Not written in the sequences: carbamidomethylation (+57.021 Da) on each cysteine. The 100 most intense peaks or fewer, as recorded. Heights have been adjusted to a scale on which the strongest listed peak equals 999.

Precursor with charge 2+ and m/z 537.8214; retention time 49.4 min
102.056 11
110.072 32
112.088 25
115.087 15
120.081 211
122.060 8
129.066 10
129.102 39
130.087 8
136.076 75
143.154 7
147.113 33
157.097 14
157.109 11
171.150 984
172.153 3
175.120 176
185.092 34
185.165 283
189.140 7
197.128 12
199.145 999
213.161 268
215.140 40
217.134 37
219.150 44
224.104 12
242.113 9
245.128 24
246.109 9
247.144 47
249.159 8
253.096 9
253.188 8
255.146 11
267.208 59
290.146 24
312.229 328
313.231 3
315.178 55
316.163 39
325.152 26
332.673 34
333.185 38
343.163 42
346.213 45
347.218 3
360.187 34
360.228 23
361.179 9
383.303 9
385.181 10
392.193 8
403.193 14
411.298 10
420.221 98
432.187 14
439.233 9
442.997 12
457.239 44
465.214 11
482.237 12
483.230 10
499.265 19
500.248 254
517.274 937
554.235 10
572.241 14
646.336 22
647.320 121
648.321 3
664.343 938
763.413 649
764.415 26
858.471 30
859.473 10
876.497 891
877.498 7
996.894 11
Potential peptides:
* VVLVFPSGTR (confident, 99%)
Elemental formula: C50H83N13O13; Monoisotopic mass: 1073.6233 Da; Precursor mass error: +4.6 ppm; Share of listed intensity explained: 91%; Bond coverage: 7 of 9; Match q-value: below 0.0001; Order not shown by the fragments: G8-T9
Peak identities: 199.145 (b2) | 171.150 (a2) | 664.343 (y6) | 517.274 (y5) | 876.497 (y8) | 763.413 (y7) | 312.229 (b3) | 185.165 (int VL-CO) | 213.161 (int VL) | 500.248 (y5-NH3) | 120.081 (imm(F)) | 175.120 (y1) | 647.320 (y6-NH3) | 420.221 (y4) | 315.178 (y3-H2O) | 247.144 (int VF) | 219.150 (int VF-CO) | 343.163 (int PSGT) | 316.163 (y3-NH3) | 333.185 (y3) | 217.134 (int FP-CO) | 185.092 (int PS) | 332.673 (y6^2+) | 764.415 (y7 iso1) | 112.088 (imm(R-NH3)) | 245.128 (int FP) | 360.228 (int LVF) | 646.336 (y6-H2O) | 499.265 (y5-H2O) | 157.097 (int PS-CO) | 403.193 (y4-NH3) | 224.104 (int PSG-H2O) | 157.109 (y1-H2O) | 411.298 (b4) | 383.303 (a4) | 246.109 (int SGT) | 242.113 (int PSG) | 877.498 (y8 iso1) | 313.231 (b3 iso1) | 648.321 (y6-NH3 iso1) | 172.153 (a2 iso1)

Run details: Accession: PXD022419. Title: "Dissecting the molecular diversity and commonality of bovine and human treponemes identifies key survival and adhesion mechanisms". Sample details: material: cell pellet. The digest was prepared with trypsin. Analysis was carried out on Q Exactive.